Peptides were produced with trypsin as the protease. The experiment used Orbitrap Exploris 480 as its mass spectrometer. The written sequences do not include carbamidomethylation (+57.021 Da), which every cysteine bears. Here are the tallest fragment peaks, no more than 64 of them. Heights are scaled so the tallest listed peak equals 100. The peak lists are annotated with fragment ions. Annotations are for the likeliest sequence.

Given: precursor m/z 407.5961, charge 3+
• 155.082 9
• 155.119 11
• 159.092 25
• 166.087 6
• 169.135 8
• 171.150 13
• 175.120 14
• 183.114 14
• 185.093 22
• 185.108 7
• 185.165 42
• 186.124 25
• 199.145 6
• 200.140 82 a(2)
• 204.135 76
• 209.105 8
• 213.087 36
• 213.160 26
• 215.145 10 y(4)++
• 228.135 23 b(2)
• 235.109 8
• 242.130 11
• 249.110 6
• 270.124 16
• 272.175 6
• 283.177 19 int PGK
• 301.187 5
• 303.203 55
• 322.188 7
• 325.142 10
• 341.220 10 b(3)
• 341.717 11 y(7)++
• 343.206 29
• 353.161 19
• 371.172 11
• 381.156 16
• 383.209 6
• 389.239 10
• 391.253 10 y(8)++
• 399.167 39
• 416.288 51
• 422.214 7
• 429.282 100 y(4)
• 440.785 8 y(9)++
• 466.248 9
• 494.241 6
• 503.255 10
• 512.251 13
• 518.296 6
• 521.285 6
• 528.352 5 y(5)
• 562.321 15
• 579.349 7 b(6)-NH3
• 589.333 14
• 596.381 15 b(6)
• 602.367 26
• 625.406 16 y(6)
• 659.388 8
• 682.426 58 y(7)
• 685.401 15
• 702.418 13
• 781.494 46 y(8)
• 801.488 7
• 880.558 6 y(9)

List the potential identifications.
NILVVGPVPGKK (0.95)
Looks chimeric with: VNAHVLAELTR (3+, m/z 408.24): y(1) at 175.120, b(4) at 422.214, y(4) at 518.296, b(5) at 521.285, y(5) at 589.333, y(6) at 702.418, y(7) at 801.488